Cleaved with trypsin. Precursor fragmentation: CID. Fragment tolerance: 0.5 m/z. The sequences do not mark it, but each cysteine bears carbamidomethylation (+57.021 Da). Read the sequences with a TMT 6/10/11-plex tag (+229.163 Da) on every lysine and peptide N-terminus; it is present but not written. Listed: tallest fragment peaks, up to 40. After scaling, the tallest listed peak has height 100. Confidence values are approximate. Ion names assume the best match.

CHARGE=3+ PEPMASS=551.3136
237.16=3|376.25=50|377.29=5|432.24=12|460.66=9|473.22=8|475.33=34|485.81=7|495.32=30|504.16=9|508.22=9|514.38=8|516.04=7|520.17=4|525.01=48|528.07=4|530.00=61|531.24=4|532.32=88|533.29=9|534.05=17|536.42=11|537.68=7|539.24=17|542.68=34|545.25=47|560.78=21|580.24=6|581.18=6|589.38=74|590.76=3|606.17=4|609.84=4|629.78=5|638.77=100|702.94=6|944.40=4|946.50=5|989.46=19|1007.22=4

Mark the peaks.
{"y1+ +K": 376.25, "y2+ +V": 475.33, "y3+ +G": 532.32, "b4+": 606.17, "b8++": 460.66, "b9++ +S": 504.16, "b10++ +I": 560.78, "b11++ +G": 589.38, "b12++ +V": 638.77, "y3-H2O+": 514.38, "b9-H2O+": 989.46, "b9-H2O++": 495.32, "b11-H2O++": 580.24, "b12-H2O++": 629.78, "b2+ or b7++": 432.24, "p-H2O+++": 545.25, "y1+ iso1": 377.29, "y3+ iso1": 533.29}

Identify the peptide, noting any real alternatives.
1) DSSSSGLGSIGVK: 99%